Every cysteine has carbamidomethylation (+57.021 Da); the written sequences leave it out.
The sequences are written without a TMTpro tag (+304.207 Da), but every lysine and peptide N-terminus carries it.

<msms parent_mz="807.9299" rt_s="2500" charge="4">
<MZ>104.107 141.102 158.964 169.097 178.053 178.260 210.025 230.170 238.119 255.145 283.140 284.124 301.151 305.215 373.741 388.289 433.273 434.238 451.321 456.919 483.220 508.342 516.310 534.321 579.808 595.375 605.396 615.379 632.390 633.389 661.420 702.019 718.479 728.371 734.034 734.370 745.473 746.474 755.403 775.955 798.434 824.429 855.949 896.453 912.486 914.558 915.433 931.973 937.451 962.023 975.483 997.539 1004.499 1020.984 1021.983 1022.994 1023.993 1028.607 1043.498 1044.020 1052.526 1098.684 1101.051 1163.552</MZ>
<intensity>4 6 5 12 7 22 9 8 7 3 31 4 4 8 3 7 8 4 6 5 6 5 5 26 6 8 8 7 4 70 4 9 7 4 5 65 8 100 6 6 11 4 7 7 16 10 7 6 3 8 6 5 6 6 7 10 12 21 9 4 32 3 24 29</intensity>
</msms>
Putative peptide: GATVLPANPPGSAGSGKDQCCSGK (99%)
Mods: only the fixed ones
Formula: C117[13C]21H229N33[15N]6O44S2
Calculated monoisotopic mass: 3227.6849 Da
Precursor error: +1.7 ppm
Explained intensity: 67%
Backbone bonds with an ion: 17 of 23
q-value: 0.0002
Species: Mus musculus
Residues whose order the peaks leave open: G1-A2, P6-A7, P10-G11, G14-S15, G16-D18
Fragment annotation:
mz,ion
451.321,y1
508.342,y2
595.375,y3
755.403,y4
915.433,y5
1043.498,y6
824.429,y9(2+)
896.453,y11(2+)
931.973,y12(2+)
975.483,y13(2+)
1052.526,y15(2+)
702.019,y15(3+)
1101.051,y16(2+)
734.370,y16(3+)
433.273,b2
534.321,b3
633.389,b4
746.474,b5
914.558,b7
1028.607,b8
1044.020,y15-NH3(2+)
516.310,b3-H2O
615.379,b4-H2O
605.396,a4
718.479,a5
141.102,internal PA-CO
169.097,internal PA
283.140,internal PAN
305.215,cleaved tag

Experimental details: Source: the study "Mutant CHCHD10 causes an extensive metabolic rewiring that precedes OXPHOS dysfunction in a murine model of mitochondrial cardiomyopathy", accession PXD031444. Sample: Mus musculus. Conditions of this sample: material: heart. Digestion of the proteins employed trypsin. Data were collected with HCD fragmentation on Orbitrap Fusion Lumos.